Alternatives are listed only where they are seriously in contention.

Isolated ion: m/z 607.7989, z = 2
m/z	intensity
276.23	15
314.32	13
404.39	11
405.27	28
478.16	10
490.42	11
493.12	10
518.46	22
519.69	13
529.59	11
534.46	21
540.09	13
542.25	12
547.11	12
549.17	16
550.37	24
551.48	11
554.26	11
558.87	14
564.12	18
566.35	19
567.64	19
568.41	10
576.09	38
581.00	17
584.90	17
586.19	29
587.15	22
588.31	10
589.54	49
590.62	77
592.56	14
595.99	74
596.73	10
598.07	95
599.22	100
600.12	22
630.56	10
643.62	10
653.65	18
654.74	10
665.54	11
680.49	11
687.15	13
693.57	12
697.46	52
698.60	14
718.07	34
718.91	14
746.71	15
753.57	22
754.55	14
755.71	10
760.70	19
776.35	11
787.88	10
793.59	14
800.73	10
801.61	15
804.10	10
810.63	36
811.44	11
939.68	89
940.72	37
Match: FQELFQQM[Oxidation]K
Confidence in the match: 99%
Theoretical neutral mass: 1213.5801 Da | Matched intensity: 33% | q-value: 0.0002 | Measured neutral mass: 1213.583 Da | Order taken from the database: F1-Q2, Q7-K9
Explained peaks:
* 276.23 = b2+
* 404.39 = y3-H2O+
* 405.27 = b3+
* 518.46 = b4+
* 550.37 = y4+
* 551.48 = y4+ isotope
* 599.22 = precursor-H2O++
* 665.54 = b5+
* 697.46 = y5+
* 698.60 = y5+ isotope
* 793.59 = b6+
* 810.63 = y6+
* 811.44 = y6+ isotope
* 939.68 = y7+
* 940.72 = y7+ isotope

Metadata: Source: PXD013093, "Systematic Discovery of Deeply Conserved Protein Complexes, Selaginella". The sample was prepared from Selaginella moellendorffii. Experimental condition: run type: fraction series; material: green tissue; extract: native protein extract, size exclusion chromatography; fraction: SEC fraction 12. The protease used was trypsin. Acquisition was done on Orbitrap Fusion Lumos. The fragment scans are low resolution (about ±0.5 m/z).